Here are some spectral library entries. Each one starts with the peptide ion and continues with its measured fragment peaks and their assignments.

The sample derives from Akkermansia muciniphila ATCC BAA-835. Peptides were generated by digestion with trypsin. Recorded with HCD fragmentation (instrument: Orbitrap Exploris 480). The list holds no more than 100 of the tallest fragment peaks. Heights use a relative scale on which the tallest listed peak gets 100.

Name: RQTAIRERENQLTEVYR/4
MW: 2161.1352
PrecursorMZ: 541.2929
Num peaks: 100
101.071 20 immonium Q
102.055 15 immonium E
104.053 40
110.071 10
112.087 7 immonium R-NH3
115.087 8
129.102 37
136.076 24 immonium Y
147.113 13
155.081 15
158.093 9 y1-NH3
173.092 14
173.128 12
175.119 41 y1
183.076 8
185.164 7
187.090 46
201.087 8
215.138 7
235.093 52
237.090 8
243.134 7
260.198 7
263.089 16
321.156 9 y2-NH3
338.182 8 y2
380.880 8 b9+++
401.224 13
418.895 12 b10+++
437.252 29 y3
452.249 15
457.251 7 b4
461.581 10 b11+++
465.283 7
475.738 15
489.940 9
497.957 8
498.299 7
499.272 11 b12+++
526.531 19
526.780 20
530.288 34
530.535 26
532.531 8
532.780 14
533.289 10
535.977 14
536.784 12 precursor-H2O++++
537.036 100 precursor-NH3++++
537.285 84 precursor-NH3++++ isotope
545.308 7
562.303 10 b9-NH3++
566.295 32 y4
566.645 10
568.648 8
574.321 35
575.342 9
575.972 57 b14+++
605.653 8
608.993 37 b15+++
611.330 69
612.324 7
617.335 49
619.325 33 b10-NH3++
626.666 6 y15+++
627.836 19 b10++
643.353 7
649.344 8
654.345 9 y10++
655.029 32
655.685 12
663.350 24 b16+++
667.341 70 y5
669.351 42 y16+++
670.012 12
673.362 21
674.847 9
677.910 17
683.353 49 b11-NH3++
690.371 22
691.373 32
701.705 44
718.863 9 y11++
725.903 8
739.903 9 b12-NH3++
740.399 9 b12-NH3++ isotope
746.435 7
748.383 12
780.429 15 y6
781.418 8
801.423 31
802.402 29
818.426 49
819.430 95
855.437 7
860.975 7
863.457 10 b14++
925.504 7
949.472 11
950.470 49
Posterior probability: 99%

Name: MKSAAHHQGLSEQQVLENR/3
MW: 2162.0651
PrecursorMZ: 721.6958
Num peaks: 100
101.071 4 immonium Q
104.053 15 immonium M
110.071 9 immonium H
129.102 100
175.119 11 y1
215.120 3
218.097 3
243.114 3 b2-NH3
246.091 5
260.143 15 b2
266.123 3 internal HQ
270.109 7
289.162 18 y2
339.174 3
347.175 5 b3
367.172 7 internal SAAH
375.133 14
418.206 16
434.735 4 y7-H2O++
446.217 6 b8++
474.726 6 b9++
476.235 4
488.219 5
504.232 8
517.272 12
531.285 47 y4
531.770 7
534.831 5
565.778 5 b11-H2O++
574.785 8 b11++
598.318 3
599.347 4
600.347 11
626.307 10 b6
630.361 32 y5
630.794 3 b12-NH3++
632.283 7
637.810 3
639.307 11 b12++
647.820 5
672.338 4
678.016 5 y18+++
678.350 8 y18+++ isotope
686.374 7
689.324 4
691.799 14
694.828 4 b13-NH3++
703.338 14 b13++
710.351 5
711.849 7
712.883 4
713.381 7
714.391 13
715.385 3
715.692 4 precursor-H2O+++
716.025 18 precursor-NH3+++
723.369 4
729.395 5
732.361 4
741.389 6 y6-NH3
758.416 30 y6
758.859 4 b14-NH3++
760.397 4
760.873 3 y13-NH3++
763.368 9 b7
767.366 15 b14++
769.391 16 y13++
802.394 5
816.897 8 b15++
827.474 18
829.411 3 y14-NH3++
837.917 12 y14++
843.436 4
864.931 3 b16-NH3++
868.443 4
869.448 7 y7-NH3
873.438 9 b16++
886.474 21 y7
891.433 4 b8
900.447 3 y16-NH3++
908.957 10 y16++
934.961 3
935.449 3
943.464 15 y17-H2O++
952.472 69 y17++
955.568 15
1015.516 11 y8
1016.522 18 y18++
1061.530 6 b10
1068.662 6
1085.534 4
1102.549 22 y9
1197.688 5
1215.638 4 y10
1232.543 3
1272.655 17 y11
1277.613 4 b12
1383.694 3 y12-NH3
1400.715 9 y12
1537.766 5 y13
Posterior probability: 99%